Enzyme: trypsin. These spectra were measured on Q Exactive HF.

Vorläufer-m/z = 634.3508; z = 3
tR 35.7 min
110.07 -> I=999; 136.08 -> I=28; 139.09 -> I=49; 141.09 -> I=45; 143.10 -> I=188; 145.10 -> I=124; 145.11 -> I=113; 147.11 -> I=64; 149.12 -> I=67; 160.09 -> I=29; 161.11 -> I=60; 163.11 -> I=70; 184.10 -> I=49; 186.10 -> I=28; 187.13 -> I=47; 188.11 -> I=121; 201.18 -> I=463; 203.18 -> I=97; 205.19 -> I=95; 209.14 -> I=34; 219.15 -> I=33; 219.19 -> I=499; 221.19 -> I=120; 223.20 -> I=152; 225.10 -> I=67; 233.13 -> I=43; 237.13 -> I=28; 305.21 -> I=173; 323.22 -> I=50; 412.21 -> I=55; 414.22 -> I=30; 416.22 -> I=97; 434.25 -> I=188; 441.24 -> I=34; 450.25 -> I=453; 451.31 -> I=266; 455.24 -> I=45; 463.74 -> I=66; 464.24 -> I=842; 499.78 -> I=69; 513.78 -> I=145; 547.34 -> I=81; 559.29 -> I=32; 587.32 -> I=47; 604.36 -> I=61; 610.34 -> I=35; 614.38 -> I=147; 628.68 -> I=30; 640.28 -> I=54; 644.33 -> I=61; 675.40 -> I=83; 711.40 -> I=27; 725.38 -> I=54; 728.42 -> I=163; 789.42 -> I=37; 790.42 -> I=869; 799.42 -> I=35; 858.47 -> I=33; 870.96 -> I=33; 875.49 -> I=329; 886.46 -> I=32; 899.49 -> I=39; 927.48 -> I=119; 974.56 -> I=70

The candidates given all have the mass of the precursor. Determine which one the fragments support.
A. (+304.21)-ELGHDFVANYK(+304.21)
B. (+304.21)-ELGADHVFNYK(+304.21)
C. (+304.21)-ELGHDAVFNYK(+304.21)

Result: B, (+304.21)-ELGADHVFNYK(+304.21).

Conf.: 0.99
Fragment matches: 110.07 -> imm(H), 136.08 -> imm(Y), 209.14 -> internal HV-CO, 237.13 -> internal HV, 305.21 -> intact tag, 434.25 -> b1, 451.31 -> y1, 455.24 -> b6-H2O(2+), 464.24 -> b6(2+), 513.78 -> b7(2+), 547.34 -> b2, 587.32 -> b8(2+), 604.36 -> b3, 614.38 -> y2, 628.68 -> precursor-NH3(3+), 644.33 -> b9(2+), 675.40 -> b4, 711.40 -> y3-NH3, 728.42 -> y3, 790.42 -> b5, 858.47 -> y4-NH3, 875.49 -> y4, 899.49 -> a6, 927.48 -> b6, 974.56 -> y5